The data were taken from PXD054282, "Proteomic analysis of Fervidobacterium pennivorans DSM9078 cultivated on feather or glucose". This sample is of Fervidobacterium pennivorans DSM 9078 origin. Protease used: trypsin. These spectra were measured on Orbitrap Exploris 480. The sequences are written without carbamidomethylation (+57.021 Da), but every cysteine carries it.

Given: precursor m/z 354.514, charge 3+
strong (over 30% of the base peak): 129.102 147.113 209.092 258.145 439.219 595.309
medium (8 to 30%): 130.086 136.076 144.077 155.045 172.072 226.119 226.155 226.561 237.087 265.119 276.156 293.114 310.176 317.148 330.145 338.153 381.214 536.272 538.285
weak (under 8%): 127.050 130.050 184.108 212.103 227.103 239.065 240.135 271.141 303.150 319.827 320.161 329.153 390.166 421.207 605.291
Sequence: NGEPKPEYK [confident]
Modifications: none | Elemental formula: C47H72N12O16 | Monoisotopic mass: 1060.5189 Da | Intensity explained: 61% | Bond coverage: 6 of 8 | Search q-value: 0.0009 | Source protein: ABC-type dipeptide transport system, periplasmic component (Ferpe_0761, H9UBI5) | Position in protein: 161-169 | Species: Fervidobacterium pennivorans | Precursor neutral mass: 1060.520 Da
Peak annotations: 147.113 (y1); 310.176 (y2); 439.219 (y3); 536.272 (y4); 381.214 (y6^2); 172.072 (b2); 129.102 (y1-H2O); 130.086 (y1-NH3); 421.207 (y3-H2O); 155.045 (b2-NH3); 144.077 (a2); 209.092 (int. EP-H2O); 226.155 (int. PK); 227.103 (int. EP); 265.119 (int. EY-CO); 293.114 (int. EY); 390.166 (int. PEY); 136.076 (immonium Y)